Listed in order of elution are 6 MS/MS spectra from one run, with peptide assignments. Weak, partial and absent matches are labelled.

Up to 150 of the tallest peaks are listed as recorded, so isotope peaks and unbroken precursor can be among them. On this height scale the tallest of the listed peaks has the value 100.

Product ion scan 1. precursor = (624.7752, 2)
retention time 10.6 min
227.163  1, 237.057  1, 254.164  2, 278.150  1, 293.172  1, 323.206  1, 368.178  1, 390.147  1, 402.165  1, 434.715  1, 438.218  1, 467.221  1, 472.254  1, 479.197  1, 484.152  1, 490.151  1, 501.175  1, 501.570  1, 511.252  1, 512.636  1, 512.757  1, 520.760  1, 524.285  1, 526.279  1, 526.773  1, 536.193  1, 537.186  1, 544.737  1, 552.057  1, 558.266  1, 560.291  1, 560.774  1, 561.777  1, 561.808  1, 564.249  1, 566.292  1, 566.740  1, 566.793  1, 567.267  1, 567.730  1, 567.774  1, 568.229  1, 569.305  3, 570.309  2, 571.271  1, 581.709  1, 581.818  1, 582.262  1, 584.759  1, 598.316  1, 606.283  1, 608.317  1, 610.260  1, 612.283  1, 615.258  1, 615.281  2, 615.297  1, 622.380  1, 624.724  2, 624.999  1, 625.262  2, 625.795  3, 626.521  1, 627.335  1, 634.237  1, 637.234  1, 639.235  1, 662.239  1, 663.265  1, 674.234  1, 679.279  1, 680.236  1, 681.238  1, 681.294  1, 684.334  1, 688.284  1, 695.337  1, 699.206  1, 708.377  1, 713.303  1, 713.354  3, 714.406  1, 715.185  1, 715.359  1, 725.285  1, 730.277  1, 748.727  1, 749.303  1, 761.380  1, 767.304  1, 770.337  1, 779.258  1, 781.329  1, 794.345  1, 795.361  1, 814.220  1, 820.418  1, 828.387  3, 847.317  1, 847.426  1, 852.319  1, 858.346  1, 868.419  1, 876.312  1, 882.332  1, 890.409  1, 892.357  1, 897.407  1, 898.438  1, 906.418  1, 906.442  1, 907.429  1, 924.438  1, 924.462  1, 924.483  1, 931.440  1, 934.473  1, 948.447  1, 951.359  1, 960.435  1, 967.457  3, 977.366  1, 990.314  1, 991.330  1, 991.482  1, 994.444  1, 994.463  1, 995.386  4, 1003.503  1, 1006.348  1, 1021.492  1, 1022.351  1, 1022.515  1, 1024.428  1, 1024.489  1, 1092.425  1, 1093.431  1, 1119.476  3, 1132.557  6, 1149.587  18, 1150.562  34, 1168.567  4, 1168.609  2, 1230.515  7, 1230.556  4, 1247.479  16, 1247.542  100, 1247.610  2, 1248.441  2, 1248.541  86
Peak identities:
y4+	472.254
y5+	569.305
y7+	713.354
y8+	828.387
y9+	995.386
b2+	254.164
b4+	536.193
b6+	680.236
y6-H2O+	608.317
y9-H3PO4+	897.407
y9-H2O+	977.366
y10-H3PO4+	994.463
b6-H3PO4+	582.262
parent+	1248.541
y5+ iso1	570.309
Rank 1: RPS(ph)DSGPPAER
Chance of being right: 90%
Competing matches: none
Calculated mass: 1247.5296 Da | Mass error: +5.0 ppm | Bond coverage: 5 of 10 | Taxon: Homo sapiens | Measured neutral mass: 1247.536 Da

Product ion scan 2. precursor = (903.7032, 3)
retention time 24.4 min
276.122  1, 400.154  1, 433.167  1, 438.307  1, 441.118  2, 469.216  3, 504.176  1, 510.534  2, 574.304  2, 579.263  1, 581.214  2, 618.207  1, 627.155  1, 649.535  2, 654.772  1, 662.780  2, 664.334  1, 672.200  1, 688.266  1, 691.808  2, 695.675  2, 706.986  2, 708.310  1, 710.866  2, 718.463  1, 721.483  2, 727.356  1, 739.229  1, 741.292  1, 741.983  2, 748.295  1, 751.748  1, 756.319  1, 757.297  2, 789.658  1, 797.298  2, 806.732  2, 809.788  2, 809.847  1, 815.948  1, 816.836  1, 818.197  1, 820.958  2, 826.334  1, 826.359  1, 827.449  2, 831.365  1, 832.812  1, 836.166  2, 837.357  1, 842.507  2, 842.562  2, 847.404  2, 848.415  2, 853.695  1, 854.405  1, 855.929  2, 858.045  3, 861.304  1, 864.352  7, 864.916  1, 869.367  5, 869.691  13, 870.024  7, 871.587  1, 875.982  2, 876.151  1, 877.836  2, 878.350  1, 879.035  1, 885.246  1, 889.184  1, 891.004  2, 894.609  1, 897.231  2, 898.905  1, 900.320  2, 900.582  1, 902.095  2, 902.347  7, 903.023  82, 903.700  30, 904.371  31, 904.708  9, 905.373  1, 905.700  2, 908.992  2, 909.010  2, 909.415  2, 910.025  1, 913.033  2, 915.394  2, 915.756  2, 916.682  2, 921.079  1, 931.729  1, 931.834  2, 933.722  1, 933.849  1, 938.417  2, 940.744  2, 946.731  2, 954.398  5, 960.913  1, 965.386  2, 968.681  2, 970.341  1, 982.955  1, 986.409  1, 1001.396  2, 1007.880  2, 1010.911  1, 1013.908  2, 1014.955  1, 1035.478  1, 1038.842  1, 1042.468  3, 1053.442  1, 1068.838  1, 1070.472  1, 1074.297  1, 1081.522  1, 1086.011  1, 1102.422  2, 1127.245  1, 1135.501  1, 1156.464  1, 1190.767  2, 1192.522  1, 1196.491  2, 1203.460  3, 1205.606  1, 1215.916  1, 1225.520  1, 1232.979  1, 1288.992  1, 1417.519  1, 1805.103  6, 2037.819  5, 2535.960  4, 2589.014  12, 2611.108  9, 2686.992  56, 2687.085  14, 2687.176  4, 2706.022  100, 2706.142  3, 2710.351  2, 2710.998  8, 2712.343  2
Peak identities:
y5+	574.304
y6+	741.292
y8++	469.216
y11+	1196.491
y13++	691.808
y23++	1192.522
b15++	757.297
y22-H3PO4++	1086.011
b5-H3PO4+	400.154
b15-H3PO4++	708.310
b15-H2O++	748.295
b18-H2O++	877.836
b18-NH3++	878.350
b21-H3PO4+	2037.819
Rank 1: ASS(ph)DGEGTMSRPASVDGSPVS(ph)PSTNR
Chance of being right: 20%
Competing matches: AS(ph)SDGEGTMSRPASVDGSPVS(ph)PSTNR, probability 20%
Measured neutral mass: 2708.088 Da

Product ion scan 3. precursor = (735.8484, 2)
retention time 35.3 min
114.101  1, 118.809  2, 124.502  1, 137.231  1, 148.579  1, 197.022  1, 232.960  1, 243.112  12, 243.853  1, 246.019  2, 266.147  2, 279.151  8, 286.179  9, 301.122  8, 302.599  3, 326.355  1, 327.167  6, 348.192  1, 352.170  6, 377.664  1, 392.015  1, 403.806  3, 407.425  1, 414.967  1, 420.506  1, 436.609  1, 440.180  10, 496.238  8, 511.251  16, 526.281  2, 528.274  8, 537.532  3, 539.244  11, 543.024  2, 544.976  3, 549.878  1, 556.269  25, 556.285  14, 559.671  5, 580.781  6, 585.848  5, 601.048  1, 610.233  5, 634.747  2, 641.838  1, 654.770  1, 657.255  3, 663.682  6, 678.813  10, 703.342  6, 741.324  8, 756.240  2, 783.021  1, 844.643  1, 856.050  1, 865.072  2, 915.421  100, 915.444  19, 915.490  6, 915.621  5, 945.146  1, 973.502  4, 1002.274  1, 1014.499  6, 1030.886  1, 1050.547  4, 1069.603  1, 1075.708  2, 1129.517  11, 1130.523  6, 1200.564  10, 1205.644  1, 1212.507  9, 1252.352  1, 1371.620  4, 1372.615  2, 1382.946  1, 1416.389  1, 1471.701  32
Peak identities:
y5+	703.342
y7+	915.421
y8+	1014.499
y9+	1129.517
y10+	1200.564
y12+	1371.620
b6+	556.269
b5-NH3+	440.180
b6-NH3+	539.244
a6+	528.274
y9+ iso1	1130.523
y12+ iso1	1372.615
Rank 1: VGNADVPDY(ph)SLLK
Chance of being right: 99%
Competing matches: none
Calculated mass: 1469.6803 Da | Mass error: +1.3 ppm | Bond coverage: 6 of 12 | Taxon: Homo sapiens | Measured neutral mass: 1469.682 Da

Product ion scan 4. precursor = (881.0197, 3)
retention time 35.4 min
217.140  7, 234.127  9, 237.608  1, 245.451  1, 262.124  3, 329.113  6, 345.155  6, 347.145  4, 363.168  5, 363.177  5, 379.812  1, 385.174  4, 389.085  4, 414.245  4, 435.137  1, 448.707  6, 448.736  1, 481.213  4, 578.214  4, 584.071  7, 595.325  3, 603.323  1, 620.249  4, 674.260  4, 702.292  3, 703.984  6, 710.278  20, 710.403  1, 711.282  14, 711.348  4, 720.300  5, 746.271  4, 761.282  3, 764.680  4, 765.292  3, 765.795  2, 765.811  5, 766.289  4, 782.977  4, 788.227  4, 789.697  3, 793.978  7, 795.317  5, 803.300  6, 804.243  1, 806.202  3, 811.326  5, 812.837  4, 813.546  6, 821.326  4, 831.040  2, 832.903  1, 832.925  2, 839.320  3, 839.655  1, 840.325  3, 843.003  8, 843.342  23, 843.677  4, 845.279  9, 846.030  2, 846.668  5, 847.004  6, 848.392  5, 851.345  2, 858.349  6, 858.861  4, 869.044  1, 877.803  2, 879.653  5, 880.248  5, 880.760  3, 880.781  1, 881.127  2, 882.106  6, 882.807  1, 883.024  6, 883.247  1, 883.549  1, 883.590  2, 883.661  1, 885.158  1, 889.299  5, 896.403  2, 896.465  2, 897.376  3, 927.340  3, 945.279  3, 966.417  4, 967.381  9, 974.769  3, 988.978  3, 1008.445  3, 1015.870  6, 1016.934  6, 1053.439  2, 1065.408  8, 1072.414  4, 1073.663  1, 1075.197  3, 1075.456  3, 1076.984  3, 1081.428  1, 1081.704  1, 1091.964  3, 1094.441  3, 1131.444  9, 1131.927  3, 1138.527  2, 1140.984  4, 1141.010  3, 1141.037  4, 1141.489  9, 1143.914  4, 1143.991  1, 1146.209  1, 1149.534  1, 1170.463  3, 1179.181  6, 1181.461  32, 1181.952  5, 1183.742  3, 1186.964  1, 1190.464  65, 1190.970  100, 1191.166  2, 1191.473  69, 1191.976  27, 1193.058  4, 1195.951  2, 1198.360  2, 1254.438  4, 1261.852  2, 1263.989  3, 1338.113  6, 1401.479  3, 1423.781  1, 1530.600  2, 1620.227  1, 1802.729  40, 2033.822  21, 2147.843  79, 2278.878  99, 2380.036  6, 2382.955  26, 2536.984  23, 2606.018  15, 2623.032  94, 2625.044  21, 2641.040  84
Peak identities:
y4+	595.325
y7+	896.403
y7++	448.707
y11++	765.292
y13++	858.349
y14+	1802.729
y17+	2147.843
y18+	2278.878
y19++	1190.464
y19+++	793.978
y20++	1263.989
y20+++	843.003
b3+	363.168
b6+	710.278
b7+	839.320
y3-H2O+	414.245
y17-H2O++	1065.408
y18-NH3++	1131.444
y19-H2O++	1181.461
b3-H2O+	345.155
b10-H2O+	1094.441
a2+	234.127
a7+	811.326
parent+	2641.040
b6+ iso1	711.282
y11++ iso1	765.795
y20+++ iso1	843.342
y20+++ iso2	843.677
y19-H2O++ iso1	1181.952
y19++ iso1	1190.970
y19++ iso2	1191.473
y19++ iso3	1191.976
Rank 1: NFTMDTESSVY(ph)NFEGEDYREK
Chance of being right: 98%
Competing matches: none
Calculated mass: 2640.0363 Da | Mass error: +0.4 ppm | Bond coverage: 10 of 20 | Taxon: Homo sapiens | Measured neutral mass: 2640.037 Da

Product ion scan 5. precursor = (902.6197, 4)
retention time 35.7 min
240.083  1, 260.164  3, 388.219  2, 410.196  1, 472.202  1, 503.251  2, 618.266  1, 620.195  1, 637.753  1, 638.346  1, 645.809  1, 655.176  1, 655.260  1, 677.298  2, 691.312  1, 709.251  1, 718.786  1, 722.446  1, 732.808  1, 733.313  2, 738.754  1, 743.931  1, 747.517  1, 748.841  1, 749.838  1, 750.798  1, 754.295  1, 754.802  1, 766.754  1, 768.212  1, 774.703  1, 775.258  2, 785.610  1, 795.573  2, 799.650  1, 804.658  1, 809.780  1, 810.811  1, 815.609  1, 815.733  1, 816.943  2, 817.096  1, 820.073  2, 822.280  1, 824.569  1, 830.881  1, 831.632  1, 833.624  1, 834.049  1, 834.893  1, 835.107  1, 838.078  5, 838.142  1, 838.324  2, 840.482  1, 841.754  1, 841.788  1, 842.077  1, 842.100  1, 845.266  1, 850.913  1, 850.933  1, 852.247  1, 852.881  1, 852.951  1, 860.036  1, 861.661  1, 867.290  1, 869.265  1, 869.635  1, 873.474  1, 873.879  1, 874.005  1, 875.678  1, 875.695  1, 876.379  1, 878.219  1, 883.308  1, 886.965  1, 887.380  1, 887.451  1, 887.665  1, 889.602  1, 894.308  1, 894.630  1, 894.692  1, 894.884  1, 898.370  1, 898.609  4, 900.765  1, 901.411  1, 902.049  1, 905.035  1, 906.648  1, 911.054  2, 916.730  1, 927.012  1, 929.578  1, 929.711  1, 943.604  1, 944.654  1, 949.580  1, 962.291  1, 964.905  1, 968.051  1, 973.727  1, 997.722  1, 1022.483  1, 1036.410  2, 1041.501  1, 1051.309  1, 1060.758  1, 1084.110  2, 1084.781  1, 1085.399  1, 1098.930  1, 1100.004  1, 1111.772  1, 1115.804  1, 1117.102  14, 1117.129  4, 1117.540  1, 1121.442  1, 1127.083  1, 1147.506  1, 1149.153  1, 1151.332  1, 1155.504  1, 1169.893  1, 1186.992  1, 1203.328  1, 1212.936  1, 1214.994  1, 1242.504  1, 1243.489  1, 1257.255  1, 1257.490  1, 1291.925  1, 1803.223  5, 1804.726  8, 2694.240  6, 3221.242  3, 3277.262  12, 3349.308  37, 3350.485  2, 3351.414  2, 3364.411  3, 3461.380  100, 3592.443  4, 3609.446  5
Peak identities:
y2+	260.164
y4+	388.219
y5+	503.251
y6+	618.266
b7+	869.265
b20++	1186.992
b25+++	973.727
b29+	3277.262
b31+	3461.380
y9-H2O+	887.380
y19-NH3++	1036.410
b7-NH3+	852.247
parent-NH3++++	898.370
Rank 1: T(ph)RDDGDEEGLLTHSEEELEHSQDTDADDGALQ
Chance of being right: 45%
Competing matches: TRDDGDEEGLLTHSEEELEHSQDT(ph)DADDGALQ, probability 5%
Measured neutral mass: 3606.450 Da

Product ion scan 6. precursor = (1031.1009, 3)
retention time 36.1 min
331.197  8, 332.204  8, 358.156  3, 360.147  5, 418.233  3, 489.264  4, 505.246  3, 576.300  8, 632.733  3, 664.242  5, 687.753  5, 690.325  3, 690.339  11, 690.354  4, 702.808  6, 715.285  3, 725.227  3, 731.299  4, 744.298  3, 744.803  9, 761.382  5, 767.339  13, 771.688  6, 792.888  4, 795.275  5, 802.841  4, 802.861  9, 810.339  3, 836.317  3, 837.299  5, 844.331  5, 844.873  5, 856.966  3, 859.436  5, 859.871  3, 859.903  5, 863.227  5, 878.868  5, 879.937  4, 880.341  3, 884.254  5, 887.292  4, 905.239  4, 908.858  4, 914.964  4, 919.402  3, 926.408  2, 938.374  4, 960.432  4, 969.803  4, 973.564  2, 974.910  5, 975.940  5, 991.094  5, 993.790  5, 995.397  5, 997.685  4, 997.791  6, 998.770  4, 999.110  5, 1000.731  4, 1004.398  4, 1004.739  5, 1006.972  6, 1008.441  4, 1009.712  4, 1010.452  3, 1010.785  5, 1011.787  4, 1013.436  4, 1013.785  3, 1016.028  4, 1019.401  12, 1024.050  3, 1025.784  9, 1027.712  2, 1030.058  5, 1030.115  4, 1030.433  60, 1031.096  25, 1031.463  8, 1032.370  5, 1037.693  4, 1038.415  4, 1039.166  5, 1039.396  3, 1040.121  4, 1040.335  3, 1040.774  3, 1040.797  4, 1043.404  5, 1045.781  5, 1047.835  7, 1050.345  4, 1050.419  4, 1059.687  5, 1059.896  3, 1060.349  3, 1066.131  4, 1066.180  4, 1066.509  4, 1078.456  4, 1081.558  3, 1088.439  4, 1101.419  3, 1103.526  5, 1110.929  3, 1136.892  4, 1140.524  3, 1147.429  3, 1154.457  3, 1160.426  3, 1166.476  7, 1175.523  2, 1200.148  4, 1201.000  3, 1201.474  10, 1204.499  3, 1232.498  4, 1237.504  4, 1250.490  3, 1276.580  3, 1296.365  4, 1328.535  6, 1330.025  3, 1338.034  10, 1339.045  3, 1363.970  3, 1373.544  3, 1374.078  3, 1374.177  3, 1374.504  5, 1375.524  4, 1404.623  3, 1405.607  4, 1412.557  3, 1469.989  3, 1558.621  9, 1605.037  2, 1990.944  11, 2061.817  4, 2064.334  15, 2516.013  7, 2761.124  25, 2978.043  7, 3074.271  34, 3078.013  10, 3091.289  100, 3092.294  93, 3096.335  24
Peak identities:
y3+	331.197
y4+	418.233
y5+	489.264
y6+	576.300
y7+	690.339
y8+	761.382
y11+	1103.526
y14+	1404.623
y14++	702.808
y15++	767.339
y16++	802.861
y20++	1078.456
b11++	687.753
b12++	744.298
b13+	1558.621
b14++	844.331
b15++	908.858
b21++	1201.474
b22+	2516.013
b25+	2761.124
b15-H3PO4++	859.871
b18-H2O++	1043.404
b24-H2O++	1328.535
parent+++	1031.096
parent+	3091.289
parent+ iso1	3092.294
Rank 1: DIKFDDSDT(ph)EQIAEEGDDNLANSASPSK
Chance of being right: 60%
Competing matches: DIKFDDS(ph)DTEQIAEEGDDNLANSASPSK, probability 30%
Taxon: Homo sapiens | Measured neutral mass: 3090.281 Da

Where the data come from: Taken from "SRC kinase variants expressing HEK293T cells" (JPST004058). organism=Homo sapiens. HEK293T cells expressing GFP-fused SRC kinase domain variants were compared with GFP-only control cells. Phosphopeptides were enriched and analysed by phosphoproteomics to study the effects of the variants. Conditions of this sample: strain: HEK293T; material: cell lysate; extract: TiO2 phosphopeptide enrichment. Peptides were produced with trypsin as the protease.